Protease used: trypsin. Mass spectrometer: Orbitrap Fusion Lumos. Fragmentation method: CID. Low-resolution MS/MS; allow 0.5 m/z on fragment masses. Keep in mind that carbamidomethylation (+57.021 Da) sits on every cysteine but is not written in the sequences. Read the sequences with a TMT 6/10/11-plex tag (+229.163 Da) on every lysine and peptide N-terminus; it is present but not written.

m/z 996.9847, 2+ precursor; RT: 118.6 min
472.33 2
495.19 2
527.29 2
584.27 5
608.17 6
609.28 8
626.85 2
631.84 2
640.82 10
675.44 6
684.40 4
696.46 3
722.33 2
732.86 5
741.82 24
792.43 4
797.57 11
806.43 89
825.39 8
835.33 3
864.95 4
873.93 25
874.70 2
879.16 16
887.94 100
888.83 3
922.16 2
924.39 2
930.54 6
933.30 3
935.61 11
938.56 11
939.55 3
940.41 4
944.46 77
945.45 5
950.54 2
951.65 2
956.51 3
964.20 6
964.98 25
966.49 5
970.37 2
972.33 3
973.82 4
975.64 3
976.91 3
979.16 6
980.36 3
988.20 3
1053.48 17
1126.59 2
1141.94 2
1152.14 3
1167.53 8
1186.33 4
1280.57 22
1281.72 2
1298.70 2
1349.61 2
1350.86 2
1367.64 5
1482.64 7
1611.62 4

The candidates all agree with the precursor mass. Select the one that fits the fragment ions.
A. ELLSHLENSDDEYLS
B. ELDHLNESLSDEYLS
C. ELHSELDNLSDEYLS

It is C, ELHSELDNLSDEYLS. Matched b and y ion counts: 11 for A, 14 for B and 20 for C.

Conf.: high
Fragment annotation: 472.33 b2, 608.17 y5-H2O, 609.28 b3, 640.82 b9 2+, 696.46 b4, 741.82 b11 2+, 797.57 b12-H2O 2+ or a5, 806.43 b12 2+, 825.39 b5, 887.94 b13 2+, 935.61 b14-H2O 2+, 938.56 b6, 939.55 b6 13C, 940.41 y8, 944.46 b14 2+, 1053.48 b7, 1167.53 b8, 1280.57 b9, 1281.72 b9 13C, 1349.61 b10-H2O, 1367.64 b10, 1482.64 b11, 1611.62 b12